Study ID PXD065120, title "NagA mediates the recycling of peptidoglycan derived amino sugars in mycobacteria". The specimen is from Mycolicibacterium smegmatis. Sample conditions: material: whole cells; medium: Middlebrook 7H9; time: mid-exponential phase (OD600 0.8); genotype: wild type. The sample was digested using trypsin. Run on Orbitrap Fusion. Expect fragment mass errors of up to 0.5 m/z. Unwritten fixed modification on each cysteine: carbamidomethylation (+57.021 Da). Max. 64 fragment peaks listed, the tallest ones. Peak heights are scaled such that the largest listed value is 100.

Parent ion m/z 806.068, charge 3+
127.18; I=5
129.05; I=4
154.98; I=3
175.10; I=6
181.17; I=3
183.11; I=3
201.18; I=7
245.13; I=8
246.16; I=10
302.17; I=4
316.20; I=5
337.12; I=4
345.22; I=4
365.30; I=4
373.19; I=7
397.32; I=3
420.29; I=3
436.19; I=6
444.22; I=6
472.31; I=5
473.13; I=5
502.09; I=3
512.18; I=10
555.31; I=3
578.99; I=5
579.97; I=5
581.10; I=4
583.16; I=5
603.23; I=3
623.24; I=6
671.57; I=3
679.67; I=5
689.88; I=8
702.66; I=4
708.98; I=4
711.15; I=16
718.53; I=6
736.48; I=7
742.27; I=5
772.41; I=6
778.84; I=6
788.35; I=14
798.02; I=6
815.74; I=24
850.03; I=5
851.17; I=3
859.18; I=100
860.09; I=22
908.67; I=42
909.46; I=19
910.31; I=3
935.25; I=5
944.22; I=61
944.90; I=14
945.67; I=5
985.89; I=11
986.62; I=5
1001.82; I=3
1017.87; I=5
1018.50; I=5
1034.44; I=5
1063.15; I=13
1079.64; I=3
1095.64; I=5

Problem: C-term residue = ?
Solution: Arginine (R)

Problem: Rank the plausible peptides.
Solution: EVGPM[+15.9949]AVSSANISGRPAAGTATEAR
How sure: 99%
Other possibilities: none

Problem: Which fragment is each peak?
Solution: 175.10 y1 | 201.18 a2 | 246.16 y2 | 512.18 b5-H2O | 711.15 y22+++ | 736.48 y15++ | 815.74 y17++ | 859.18 y18++ | 908.67 y19++ | 944.22 y20++

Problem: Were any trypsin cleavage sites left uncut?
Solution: No site was missed.

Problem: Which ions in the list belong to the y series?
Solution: y1, y2, y15, y17, y18, y19, y20 and y22.